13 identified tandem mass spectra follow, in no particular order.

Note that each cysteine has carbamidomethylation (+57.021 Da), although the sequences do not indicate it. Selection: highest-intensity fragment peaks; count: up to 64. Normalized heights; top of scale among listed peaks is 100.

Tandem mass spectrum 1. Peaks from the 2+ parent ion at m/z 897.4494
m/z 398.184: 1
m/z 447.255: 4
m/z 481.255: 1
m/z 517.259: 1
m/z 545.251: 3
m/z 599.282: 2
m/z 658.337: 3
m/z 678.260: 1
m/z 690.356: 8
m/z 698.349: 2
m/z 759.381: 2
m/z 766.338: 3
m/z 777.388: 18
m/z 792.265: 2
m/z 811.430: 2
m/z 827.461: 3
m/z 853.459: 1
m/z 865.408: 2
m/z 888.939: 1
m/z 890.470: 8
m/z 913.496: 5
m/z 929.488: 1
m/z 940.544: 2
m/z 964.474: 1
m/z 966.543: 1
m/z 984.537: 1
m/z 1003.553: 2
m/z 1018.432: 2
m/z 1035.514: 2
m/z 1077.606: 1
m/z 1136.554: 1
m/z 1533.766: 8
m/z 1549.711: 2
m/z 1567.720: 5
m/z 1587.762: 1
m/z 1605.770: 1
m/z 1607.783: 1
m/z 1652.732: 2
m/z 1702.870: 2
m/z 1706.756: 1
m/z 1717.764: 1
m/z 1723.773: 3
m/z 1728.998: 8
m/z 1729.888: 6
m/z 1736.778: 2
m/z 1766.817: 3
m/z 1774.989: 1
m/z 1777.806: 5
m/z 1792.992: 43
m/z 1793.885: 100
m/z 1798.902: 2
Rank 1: M[Oxidation]LHFLTAVVGSTCDVK, fairly high
Bond coverage: 8 of 15; Organism: Mus musculus
Assigned peaks: 398.18 is b3+ | 481.26 is b4-CH4SO+ | 517.26 is a4+ | 545.25 is b4+ | 658.34 is b5+ | 759.38 is b6+ | 766.34 is y7+ | 865.41 is y8+ | 888.94 is precursor-NH3++ | 929.49 is b8+ | 964.47 is y9+ | 1035.51 is y10+ | 1136.55 is y11+ | 1533.77 is y14+ | 1793.89 is precursor+

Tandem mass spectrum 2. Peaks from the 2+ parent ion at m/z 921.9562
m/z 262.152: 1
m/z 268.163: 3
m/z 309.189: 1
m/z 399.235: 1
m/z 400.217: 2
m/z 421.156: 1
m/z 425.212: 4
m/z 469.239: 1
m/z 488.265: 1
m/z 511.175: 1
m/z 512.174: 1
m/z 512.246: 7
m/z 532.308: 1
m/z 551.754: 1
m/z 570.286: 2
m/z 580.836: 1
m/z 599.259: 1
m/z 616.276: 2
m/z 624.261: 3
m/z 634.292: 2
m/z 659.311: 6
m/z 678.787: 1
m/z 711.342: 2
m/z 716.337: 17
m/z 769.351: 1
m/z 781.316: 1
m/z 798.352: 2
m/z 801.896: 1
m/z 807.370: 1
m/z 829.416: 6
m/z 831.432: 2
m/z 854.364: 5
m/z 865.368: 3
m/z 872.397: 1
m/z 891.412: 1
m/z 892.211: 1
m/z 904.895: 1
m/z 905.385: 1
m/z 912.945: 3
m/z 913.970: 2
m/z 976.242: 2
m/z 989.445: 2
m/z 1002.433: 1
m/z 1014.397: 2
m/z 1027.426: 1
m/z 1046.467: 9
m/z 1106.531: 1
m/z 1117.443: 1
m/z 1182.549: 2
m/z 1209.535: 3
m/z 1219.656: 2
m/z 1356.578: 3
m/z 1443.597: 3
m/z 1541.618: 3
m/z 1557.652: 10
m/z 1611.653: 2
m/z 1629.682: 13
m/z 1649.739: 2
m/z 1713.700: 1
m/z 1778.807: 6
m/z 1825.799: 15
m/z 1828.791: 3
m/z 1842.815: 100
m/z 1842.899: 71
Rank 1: EEDHISISSLAEGNITK, fairly high
Bond coverage: 4 of 16; Organism: Mus musculus
Assigned peaks: 511.18 is b4+ | 532.31 is y5+ | 624.26 is b5+ | 912.95 is precursor-H2O++ | 1182.55 is b11+ | 1219.66 is y12+ | 1842.90 is precursor+

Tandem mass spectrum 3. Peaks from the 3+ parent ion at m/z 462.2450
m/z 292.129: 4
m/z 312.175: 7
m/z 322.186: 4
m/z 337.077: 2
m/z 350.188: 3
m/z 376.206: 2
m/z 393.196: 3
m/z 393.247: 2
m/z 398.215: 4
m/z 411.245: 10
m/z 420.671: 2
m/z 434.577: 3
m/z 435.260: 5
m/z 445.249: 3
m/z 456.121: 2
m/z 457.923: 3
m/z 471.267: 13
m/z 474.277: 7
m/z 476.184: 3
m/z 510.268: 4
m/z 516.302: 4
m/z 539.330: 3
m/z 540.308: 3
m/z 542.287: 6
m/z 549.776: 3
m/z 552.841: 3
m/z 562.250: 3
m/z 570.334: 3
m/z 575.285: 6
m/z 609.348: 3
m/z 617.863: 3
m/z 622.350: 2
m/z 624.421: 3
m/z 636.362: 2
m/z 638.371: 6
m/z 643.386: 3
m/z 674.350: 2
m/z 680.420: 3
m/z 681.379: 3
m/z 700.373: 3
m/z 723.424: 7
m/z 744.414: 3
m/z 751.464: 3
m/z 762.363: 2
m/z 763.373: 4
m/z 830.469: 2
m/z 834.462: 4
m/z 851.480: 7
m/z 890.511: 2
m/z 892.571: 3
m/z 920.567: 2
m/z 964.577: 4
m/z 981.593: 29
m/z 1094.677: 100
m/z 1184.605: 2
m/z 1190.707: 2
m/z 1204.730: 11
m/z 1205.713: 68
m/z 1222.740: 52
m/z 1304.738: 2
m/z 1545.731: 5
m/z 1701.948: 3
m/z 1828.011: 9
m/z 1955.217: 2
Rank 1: KAYFLGYMVHR, fairly high
Bond coverage: 5 of 10; Organism: Mus musculus
Assigned peaks: 312.18 is y2+ | 411.25 is y3+ | 510.27 is b4+ | 542.29 is y4+ | 762.36 is y6+

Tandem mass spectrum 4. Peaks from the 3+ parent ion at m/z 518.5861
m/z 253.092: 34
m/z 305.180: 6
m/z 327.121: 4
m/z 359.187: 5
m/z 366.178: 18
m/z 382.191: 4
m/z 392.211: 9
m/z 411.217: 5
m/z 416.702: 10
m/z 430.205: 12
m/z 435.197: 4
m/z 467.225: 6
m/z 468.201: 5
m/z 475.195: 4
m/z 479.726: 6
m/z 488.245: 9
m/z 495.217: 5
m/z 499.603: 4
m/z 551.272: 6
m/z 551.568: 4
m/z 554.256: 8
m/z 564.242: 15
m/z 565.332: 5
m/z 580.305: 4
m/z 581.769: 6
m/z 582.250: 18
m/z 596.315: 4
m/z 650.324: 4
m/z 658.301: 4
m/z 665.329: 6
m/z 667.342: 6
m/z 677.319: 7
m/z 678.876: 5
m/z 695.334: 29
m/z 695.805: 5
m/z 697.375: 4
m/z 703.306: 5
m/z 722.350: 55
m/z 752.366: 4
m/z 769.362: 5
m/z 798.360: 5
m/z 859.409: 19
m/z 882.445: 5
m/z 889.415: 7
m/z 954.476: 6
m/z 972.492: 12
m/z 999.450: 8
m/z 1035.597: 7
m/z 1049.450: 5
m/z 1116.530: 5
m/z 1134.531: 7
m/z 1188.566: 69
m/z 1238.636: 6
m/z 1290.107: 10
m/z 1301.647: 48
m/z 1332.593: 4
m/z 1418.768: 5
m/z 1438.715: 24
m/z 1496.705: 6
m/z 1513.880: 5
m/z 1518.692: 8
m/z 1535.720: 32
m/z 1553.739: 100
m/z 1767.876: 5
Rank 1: DHISEIHGCISTGK, high
Bond coverage: 11 of 13; Organism: Mus musculus
Assigned peaks: 253.09 is b2+ | 305.18 is y3+ | 366.18 is b3+ | 392.21 is y4+ | 416.70 is b7++ | 430.21 is y8++ | 435.20 is b4-H2O+ | 467.23 is int HISE | 468.20 is int IHGC | 551.27 is y10++ | 554.26 is a5+ | 564.24 is b5-H2O+ | 581.77 is b10++ | 582.25 is b5+ | 665.33 is y6+ | 667.34 is a6+ | 677.32 is b6-H2O+ | 695.33 is b6+ | 722.35 is y7+ | 859.41 is y8+ | 889.42 is b8+ | 954.48 is y9-H2O+ | 972.49 is y9+ | 1049.45 is b9+ | 1188.57 is y11+ | 1301.65 is y12+ | 1332.59 is b12-H2O+ | 1438.72 is y13+ | 1553.74 is precursor+

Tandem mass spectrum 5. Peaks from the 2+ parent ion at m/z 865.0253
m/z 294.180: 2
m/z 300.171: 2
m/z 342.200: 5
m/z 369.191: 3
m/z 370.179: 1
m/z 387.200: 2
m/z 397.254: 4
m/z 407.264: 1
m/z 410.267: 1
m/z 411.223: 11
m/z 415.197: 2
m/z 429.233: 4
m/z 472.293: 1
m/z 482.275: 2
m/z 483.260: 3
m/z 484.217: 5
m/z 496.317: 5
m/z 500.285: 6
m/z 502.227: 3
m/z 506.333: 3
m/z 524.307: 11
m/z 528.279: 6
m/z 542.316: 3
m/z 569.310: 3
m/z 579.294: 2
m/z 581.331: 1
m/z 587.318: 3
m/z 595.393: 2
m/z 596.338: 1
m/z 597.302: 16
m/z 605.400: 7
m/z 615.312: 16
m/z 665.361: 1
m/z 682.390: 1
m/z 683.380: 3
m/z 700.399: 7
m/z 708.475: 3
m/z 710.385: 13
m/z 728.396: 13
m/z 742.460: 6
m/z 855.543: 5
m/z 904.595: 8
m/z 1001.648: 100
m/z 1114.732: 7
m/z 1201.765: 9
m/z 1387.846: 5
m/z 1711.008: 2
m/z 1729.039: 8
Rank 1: LDLWSLPPVLVVHLK, high
Bond coverage: 8 of 14; Organism: Mus musculus
Assigned peaks: 294.18 is int PPV | 300.17 is int LW | 342.20 is b3+ | 369.19 is int LWS-H2O | 387.20 is int LWS | 397.25 is y3+ | 407.26 is int LPPV | 415.20 is int DLW | 500.29 is a4+ | 502.23 is int DLWS | 506.33 is int PPVLV | 528.28 is b4+ | 587.32 is a5+ | 595.39 is y5+ | 597.30 is b5-H2O+ | 605.40 is int PPVLVV | 615.31 is b5+ | 700.40 is a6+ | 708.48 is y6+ | 710.39 is b6-H2O+ | 728.40 is b6+ | 742.46 is y13-NH3++ | 904.60 is y8+ | 1001.65 is y9+ | 1114.73 is y10+ | 1201.77 is y11+ | 1387.85 is y12+ | 1729.04 is precursor+

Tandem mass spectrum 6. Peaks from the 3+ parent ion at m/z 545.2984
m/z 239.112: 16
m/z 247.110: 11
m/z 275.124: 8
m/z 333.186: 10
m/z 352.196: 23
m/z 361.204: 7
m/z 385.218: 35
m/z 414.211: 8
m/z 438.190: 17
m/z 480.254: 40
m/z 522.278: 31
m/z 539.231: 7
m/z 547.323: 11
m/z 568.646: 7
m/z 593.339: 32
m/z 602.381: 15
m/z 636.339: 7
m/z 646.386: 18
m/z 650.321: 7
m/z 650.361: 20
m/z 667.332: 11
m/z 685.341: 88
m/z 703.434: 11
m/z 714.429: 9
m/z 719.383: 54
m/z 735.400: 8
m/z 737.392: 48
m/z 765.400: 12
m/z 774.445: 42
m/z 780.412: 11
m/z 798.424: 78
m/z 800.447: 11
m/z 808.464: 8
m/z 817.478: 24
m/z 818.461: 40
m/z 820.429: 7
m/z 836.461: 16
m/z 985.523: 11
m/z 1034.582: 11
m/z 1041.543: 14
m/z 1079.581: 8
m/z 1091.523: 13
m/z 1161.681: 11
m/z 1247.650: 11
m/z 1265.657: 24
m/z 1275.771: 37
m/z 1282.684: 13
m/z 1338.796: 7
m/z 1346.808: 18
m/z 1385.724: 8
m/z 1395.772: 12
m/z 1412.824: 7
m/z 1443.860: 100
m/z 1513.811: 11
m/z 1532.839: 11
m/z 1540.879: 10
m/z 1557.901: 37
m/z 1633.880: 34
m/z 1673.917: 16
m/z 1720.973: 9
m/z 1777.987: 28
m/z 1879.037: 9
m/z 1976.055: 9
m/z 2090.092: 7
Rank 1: THLQLGSVLYHHTK, high
Bond coverage: 11 of 13; Organism: Mus musculus
Assigned peaks: 239.11 is b2+ | 275.12 is int HH | 352.20 is b3+ | 385.22 is y3+ | 414.21 is int LYH | 438.19 is int YHH | 480.25 is b4+ | 522.28 is y4+ | 539.23 is int YHHT | 593.34 is b5+ | 650.36 is b6+ | 667.33 is y5-H2O+ | 685.34 is y5+ | 719.38 is b7-H2O+ | 737.39 is b7+ | 780.41 is y6-H2O+ | 798.42 is y6+ | 808.46 is a8+ | 836.46 is b8+ | 1041.54 is y9+ | 1265.66 is y11-NH3+ | 1282.68 is y11+ | 1395.77 is y12+ | 1532.84 is y13+ | 1633.88 is precursor+

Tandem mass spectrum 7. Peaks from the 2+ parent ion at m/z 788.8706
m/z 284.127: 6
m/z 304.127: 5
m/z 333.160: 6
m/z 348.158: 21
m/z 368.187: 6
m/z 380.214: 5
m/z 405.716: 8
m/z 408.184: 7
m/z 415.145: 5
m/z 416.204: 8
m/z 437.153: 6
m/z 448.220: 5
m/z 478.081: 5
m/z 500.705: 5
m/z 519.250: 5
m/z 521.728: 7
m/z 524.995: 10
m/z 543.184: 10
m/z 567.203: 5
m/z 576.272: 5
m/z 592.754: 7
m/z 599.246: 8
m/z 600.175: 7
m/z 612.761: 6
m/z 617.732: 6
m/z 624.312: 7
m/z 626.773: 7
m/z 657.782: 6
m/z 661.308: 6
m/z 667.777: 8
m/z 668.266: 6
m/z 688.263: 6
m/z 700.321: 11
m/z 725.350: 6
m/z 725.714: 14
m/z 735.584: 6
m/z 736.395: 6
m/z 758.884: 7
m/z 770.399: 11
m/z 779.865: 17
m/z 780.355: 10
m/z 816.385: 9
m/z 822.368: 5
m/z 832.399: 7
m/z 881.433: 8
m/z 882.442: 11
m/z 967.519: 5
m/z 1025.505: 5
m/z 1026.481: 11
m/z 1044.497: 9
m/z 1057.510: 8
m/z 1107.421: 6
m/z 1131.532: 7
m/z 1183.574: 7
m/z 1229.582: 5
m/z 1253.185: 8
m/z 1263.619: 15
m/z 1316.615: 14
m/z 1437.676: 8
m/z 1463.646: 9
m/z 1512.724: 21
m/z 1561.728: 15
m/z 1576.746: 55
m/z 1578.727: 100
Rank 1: LM[Oxidation]SQGYSYQDIQK, fairly high
Bond coverage: 5 of 12; Organism: Mus musculus
Assigned peaks: 348.16 is b3+ | 779.87 is precursor-H2O++ | 780.36 is precursor-NH3++ | 881.43 is y7+ | 1026.48 is y8-H2O+ | 1044.50 is y8+ | 1229.58 is y10+ | 1316.62 is y11+ | 1463.65 is y12+

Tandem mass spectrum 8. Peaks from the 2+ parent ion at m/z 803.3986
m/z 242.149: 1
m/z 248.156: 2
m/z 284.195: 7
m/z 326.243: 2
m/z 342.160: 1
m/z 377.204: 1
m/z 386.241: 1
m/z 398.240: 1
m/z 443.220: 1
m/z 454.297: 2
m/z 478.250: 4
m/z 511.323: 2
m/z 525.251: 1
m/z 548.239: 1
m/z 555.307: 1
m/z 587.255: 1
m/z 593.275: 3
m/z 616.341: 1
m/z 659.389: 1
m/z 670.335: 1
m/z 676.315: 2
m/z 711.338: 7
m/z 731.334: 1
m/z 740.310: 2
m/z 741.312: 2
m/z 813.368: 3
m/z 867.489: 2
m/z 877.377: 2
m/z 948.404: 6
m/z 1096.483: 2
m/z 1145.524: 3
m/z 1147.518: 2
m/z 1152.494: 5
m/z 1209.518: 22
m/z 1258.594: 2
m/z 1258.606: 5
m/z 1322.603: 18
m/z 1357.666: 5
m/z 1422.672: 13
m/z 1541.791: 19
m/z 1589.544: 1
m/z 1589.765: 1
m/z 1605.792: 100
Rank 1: ALVLGGFAHM[Oxidation]DTETK, high
Bond coverage: 12 of 14; Organism: Mus musculus
Assigned peaks: 248.16 is y2+ | 284.20 is b3+ | 326.24 is int LVL | 377.20 is y3+ | 454.30 is b5+ | 478.25 is y4+ | 511.32 is b6+ | 548.24 is y9++ | 593.28 is y5+ | 676.32 is y6-CH4SO+ | 711.34 is y13++ | 740.31 is y6+ | 813.37 is y7-CH4SO+ | 877.38 is y7+ | 948.40 is y8+ | 1145.52 is y11-CH4SO+ | 1152.49 is y10+ | 1209.52 is y11+ | 1258.61 is y12-CH4SO+ | 1322.60 is y12+ | 1357.67 is y13-CH4SO+ | 1605.79 is precursor+

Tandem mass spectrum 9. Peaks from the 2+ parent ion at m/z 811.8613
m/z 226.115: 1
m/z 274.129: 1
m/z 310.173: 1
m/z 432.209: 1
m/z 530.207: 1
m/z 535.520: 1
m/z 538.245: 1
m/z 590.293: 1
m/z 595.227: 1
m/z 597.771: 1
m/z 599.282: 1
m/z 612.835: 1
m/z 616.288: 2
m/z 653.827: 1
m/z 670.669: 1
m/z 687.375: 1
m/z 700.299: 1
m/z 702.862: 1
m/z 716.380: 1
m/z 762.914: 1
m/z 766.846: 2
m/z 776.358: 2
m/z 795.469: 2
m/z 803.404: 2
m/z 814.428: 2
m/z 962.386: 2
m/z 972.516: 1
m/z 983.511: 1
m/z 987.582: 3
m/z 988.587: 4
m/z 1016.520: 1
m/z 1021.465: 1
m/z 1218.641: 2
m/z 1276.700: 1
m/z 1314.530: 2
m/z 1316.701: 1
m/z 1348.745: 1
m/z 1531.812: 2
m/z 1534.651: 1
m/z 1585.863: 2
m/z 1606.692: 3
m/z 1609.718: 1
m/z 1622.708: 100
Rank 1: RFEEVDFTCEYK, fairly high
Bond coverage: 4 of 11; Organism: Mus musculus
Assigned peaks: 310.17 is y2+ | 700.30 is y5+ | 776.36 is b6+ | 962.39 is y7+ | 1622.71 is precursor+

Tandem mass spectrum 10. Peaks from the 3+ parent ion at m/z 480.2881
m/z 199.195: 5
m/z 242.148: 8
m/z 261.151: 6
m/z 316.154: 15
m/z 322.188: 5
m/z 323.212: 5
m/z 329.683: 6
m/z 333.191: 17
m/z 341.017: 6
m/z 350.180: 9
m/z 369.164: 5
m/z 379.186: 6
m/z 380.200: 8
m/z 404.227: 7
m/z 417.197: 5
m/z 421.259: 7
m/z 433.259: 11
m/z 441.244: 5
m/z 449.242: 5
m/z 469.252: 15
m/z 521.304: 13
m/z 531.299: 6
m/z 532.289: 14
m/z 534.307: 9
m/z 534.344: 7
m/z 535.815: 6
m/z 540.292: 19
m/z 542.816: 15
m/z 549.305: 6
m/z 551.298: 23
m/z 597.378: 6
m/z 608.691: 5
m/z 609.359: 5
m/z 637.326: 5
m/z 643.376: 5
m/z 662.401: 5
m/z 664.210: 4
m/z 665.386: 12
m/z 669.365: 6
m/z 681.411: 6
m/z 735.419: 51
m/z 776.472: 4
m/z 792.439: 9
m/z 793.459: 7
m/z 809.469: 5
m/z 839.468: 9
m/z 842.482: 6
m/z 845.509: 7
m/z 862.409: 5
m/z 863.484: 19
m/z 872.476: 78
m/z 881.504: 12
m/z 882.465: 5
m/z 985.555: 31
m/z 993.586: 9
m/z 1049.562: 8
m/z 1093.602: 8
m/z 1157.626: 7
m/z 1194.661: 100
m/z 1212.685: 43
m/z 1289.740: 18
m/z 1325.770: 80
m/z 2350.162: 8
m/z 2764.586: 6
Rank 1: LLQVLHALFAWK, high
Bond coverage: 9 of 11; Organism: Mus musculus
Assigned peaks: 242.15 is int LQ | 322.19 is int LHA | 333.19 is y2+ | 404.23 is y3+ | 469.25 is int HALF | 534.31 is y9-NH3++ | 542.82 is y9++ | 551.30 is y4+ | 735.42 is y6+ | 872.48 is y7+ | 985.56 is y8+ | 1212.69 is y10+ | 1325.77 is y11+

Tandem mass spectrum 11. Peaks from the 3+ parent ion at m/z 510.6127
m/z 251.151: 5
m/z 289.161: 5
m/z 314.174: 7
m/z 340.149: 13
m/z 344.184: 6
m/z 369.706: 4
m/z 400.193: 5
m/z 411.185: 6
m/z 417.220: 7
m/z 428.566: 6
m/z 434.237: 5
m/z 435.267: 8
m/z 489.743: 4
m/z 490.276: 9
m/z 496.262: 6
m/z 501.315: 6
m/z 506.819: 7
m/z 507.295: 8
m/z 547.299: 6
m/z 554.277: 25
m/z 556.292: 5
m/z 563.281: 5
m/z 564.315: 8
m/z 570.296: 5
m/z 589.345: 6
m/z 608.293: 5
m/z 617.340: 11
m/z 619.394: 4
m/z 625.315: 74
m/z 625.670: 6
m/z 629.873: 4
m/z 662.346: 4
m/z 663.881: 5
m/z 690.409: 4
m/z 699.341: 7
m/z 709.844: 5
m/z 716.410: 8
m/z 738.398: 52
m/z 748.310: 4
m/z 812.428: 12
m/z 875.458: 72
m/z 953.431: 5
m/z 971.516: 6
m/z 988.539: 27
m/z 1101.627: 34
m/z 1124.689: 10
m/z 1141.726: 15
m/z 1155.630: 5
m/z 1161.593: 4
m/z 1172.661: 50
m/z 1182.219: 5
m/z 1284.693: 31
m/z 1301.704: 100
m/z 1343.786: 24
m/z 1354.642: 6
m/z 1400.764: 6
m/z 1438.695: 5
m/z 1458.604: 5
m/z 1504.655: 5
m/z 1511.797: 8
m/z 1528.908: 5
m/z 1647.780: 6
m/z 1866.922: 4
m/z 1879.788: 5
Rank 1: EVEALLHLAHQNR, high
Bond coverage: 11 of 12
Assigned peaks: 251.15 is int LH | 289.16 is y2+ | 340.15 is b3-H2O+ | 369.71 is y6++ | 400.19 is y3-NH3+ | 411.19 is b4-H2O+ | 417.22 is y3+ | 435.27 is int ALLH | 554.28 is y4+ | 608.29 is y5-NH3+ | 625.32 is y5+ | 738.40 is y6+ | 875.46 is y7+ | 971.52 is y8-NH3+ | 988.54 is y8+ | 1101.63 is y9+ | 1155.63 is y10-NH3+ | 1172.66 is y10+ | 1301.70 is y11+ | 1400.76 is y12+

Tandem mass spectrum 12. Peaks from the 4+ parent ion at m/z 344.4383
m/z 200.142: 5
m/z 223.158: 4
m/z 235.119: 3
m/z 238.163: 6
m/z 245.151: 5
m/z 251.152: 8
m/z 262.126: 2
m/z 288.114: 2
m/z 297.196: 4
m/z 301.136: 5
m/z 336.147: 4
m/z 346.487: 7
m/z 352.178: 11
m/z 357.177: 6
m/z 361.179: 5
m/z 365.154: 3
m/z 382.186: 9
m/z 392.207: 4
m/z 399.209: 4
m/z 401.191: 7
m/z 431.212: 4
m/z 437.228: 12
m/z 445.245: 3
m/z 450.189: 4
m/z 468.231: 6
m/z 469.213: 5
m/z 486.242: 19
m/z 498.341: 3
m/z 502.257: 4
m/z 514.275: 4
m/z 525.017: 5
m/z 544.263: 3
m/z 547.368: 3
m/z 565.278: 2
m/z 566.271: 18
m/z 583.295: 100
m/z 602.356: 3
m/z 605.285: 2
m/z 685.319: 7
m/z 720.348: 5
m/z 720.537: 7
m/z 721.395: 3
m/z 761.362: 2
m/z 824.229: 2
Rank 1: LEIWIHPSHSR, fairly high
Bond coverage: 4 of 10; Organism: Mus musculus
Assigned peaks: 235.12 is int HP | 251.15 is int IH | 382.19 is y3-NH3+ | 399.21 is y3+ | 437.23 is int WIH | 445.25 is b7++ | 468.23 is y4-H2O+ | 469.21 is y4-NH3+ | 486.24 is y4+ | 565.28 is y5-H2O+ | 566.27 is y5-NH3+ | 583.30 is y5+ | 720.35 is y6+

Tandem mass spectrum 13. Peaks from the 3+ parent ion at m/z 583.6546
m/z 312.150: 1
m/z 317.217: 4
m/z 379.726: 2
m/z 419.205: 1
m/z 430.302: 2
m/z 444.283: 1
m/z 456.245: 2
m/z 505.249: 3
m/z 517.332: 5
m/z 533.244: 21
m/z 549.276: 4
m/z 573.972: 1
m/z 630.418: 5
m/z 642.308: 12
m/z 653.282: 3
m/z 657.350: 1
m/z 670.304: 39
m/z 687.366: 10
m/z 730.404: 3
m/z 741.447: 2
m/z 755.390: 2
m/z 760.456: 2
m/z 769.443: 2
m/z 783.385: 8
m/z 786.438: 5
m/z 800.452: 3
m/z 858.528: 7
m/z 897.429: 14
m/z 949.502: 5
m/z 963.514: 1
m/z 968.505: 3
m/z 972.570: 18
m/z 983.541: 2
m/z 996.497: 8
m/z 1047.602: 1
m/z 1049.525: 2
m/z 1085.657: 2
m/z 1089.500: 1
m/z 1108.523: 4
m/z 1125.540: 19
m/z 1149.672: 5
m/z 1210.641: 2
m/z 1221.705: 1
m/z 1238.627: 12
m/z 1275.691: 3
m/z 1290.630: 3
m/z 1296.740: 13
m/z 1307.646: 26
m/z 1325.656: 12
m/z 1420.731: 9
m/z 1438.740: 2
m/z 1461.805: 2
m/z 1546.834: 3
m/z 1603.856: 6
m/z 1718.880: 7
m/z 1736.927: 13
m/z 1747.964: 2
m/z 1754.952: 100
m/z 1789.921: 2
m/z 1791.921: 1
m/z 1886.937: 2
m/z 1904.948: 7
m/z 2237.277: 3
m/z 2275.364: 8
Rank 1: HRVFFVYIGGESPLK, fairly high
Bond coverage: 4 of 14; Organism: Mus musculus
Assigned peaks: 444.28 is y4+ | 687.37 is b5+ | 786.44 is b6+ | 800.45 is y8+ | 949.50 is b7+ | 963.51 is y9+ | 1438.74 is y13-NH3+

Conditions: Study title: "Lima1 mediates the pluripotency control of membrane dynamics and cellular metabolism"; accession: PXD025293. Origin (species): Mus musculus. Protease: trypsin. Instrument used: timsTOF Pro. The software merged each recognised isotope cluster into one peak at charge 1.